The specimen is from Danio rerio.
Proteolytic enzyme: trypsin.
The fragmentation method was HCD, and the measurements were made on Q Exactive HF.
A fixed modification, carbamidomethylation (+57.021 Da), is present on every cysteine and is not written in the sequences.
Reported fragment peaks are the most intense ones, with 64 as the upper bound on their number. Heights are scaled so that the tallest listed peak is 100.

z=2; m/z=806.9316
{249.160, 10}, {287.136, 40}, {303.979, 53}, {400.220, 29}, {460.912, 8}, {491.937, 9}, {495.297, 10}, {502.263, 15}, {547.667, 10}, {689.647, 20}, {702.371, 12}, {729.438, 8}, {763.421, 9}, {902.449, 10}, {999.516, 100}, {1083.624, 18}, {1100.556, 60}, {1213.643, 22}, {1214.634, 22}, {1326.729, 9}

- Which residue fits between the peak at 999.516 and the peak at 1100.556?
  The difference is 101.040, which corresponds to threonine (T), residue mass 101.048.

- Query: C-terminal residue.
  The residue is arginine (R).

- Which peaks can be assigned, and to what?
  502.263 = y4 | 702.371 = y6 +LS | 902.449 = y8 +AE | 999.516 = y9 +P | 1100.556 = y10 +T | 1213.643 = y11 +L | 1326.729 = y12 +L | 763.421 = y14++ +AQ | 287.136 = b3 +SAQ | 400.220 = b4 +L | 495.297 = b5-H2O

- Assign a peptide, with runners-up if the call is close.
  SAQLLTPAELSPTER
Reliability: 99%

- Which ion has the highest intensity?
  Ion: y9. m/z: 999.516. Corresponds to the last 9 residues (PAELSPTER), charge 1+.